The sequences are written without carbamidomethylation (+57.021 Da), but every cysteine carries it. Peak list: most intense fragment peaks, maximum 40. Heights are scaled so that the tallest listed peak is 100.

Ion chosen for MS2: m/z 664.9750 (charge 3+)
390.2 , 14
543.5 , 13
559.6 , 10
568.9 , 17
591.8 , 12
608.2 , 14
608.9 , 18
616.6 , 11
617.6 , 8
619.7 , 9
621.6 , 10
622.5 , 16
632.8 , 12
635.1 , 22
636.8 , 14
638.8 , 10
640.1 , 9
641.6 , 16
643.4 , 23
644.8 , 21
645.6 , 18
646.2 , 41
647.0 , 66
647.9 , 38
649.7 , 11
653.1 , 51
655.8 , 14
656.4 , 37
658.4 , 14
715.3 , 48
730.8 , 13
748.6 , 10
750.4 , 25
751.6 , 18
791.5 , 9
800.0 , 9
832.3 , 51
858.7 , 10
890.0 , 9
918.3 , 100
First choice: ASGDYAIVVSHNPDM[+15.9949]GTSR
Confidence: 99%
Modifications: oxidation on M15; Molecular formula: C82H129N25O31S; Calculated mass: 1991.9007 Da; Backbone bonds with an ion: 8 of 18; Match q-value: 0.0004; Source protein: Uncharacterized protein (SELMODRAFT_154469, D8RF89); Protein positions: 129-147; Neutral mass: 1991.903 Da
What each peak is: 559.6 (y10²⁺) | 608.9 (y11²⁺) | 658.4 (y12²⁺) | 715.3 (y13²⁺) | 750.4 (y14²⁺) | 832.3 (y15²⁺) | 918.3 (y17²⁺) | 656.4 (b13²⁺)

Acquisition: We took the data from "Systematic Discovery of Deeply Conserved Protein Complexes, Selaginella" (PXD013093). Organism: Selaginella moellendorffii. Sample conditions: run type: fraction series; material: green tissue; extract: native protein extract, size exclusion chromatography; fraction: SEC fraction 33. Proteolytic enzyme: trypsin. MS instrument: Orbitrap Fusion Lumos. Expect fragment mass errors of up to 0.5 m/z.